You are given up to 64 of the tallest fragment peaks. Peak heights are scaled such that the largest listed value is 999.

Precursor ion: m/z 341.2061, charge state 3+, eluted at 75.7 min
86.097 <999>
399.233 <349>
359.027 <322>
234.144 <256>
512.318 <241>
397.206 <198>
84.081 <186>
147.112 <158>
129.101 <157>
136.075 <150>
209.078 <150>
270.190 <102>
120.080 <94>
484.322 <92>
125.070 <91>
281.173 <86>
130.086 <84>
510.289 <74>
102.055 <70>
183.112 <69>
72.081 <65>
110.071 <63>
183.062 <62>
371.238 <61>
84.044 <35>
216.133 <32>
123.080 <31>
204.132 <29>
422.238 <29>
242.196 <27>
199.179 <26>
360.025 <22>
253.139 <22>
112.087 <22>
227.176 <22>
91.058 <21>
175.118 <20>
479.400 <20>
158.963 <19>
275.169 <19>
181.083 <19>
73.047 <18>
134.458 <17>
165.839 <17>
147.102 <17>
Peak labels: 84.04 [Imm-E-H2O] | 84.08 [Imm-K-NH3] | 86.10 [Imm-L/I] | 102.06 [Imm-E] | 112.09 [Imm-R-NH3] | 129.10 [y1-H2O] | 130.09 [y1-NH3] | 136.08 [Imm-Y] | 147.11 [y1] | 199.18 [int LL-CO] | 216.13 [y2-H2O] | 227.18 [int LL] | 234.14 [y2] | 242.20 [a2] | 270.19 [b2] | 371.24 [a3] | 397.21 [y3] | 399.23 [b3] | 484.32 [a4] | 510.29 [y4] | 512.32 [b4]
Best hit: RIELLYSK (99%)
Modifications: none; Precursor mass error: -0.3 ppm; Matched intensity: 72%; Bond coverage: 6 of 7; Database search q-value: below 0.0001; Protein: FACT complex subunit SPT16 (SPT16, P32558); Organism: Saccharomyces cerevisiae; Observed mass: 1020.596 Da; Order not shown by the fragments: R1-I2

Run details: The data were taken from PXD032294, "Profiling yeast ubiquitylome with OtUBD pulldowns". Source species: Saccharomyces cerevisiae. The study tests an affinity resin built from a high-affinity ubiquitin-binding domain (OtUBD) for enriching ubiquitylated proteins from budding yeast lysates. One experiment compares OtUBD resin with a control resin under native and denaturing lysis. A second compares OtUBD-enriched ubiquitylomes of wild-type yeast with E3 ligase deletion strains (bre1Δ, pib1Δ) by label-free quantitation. Sample conditions: material: whole cell lysate, affinity pulldown eluate; medium: YPD; time: mid-exponential phase. Protease used: trypsin. MS instrument: Q Exactive.